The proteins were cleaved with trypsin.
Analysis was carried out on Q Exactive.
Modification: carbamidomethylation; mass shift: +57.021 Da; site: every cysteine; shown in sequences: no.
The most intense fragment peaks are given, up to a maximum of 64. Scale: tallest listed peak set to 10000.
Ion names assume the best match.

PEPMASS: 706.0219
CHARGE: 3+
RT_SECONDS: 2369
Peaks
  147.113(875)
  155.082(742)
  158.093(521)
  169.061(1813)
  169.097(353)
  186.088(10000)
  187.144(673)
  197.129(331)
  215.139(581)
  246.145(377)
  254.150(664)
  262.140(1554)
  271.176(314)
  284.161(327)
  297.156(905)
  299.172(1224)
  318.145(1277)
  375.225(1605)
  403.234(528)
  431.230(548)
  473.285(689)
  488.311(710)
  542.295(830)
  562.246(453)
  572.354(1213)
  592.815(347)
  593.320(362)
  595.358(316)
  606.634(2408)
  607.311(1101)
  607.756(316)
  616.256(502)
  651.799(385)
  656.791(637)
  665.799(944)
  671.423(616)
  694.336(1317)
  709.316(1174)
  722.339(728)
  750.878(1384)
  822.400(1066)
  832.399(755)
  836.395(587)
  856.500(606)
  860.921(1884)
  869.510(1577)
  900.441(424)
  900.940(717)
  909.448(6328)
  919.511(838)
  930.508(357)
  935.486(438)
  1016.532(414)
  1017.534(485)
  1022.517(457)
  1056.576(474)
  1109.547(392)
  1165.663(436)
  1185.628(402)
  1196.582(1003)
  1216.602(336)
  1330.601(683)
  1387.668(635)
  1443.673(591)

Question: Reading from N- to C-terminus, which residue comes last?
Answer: Lysine (K).

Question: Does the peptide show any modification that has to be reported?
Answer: None.

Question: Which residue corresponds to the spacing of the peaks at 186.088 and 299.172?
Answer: The observed gap, 113.084, agrees with the residue mass of leucine or isoleucine (L/I), 113.084.

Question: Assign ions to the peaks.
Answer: 147.113 = y1, 155.082 = int PG, 158.093 = a2, 169.061 = b2-NH3, 186.088 = b2, 262.140 = y2, 271.176 = a3, 299.172 = b3, 318.145 = int PGY, 375.225 = y3, 431.230 = int LPGY, 488.311 = y4, 606.634 = y17³⁺, 694.336 = y13²⁺, 750.878 = y14²⁺, 860.921 = y16²⁺, 900.940 = y17-NH3²⁺, 909.448 = y17²⁺, 919.511 = y9, 1056.576 = y10, 1216.602 = y11, 1387.668 = y13

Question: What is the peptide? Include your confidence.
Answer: ANLPGYLGNCHSSGTVILDK - firm, 99%
Probably mixed in: LTSSSLLFDDQGK (2+), giving 215.139 = b2, 562.246 = y5, 709.316 = y6, 822.400 = y7, 935.486 = y8, 1022.517 = y9, 1109.547 = y10, 1196.582 = y11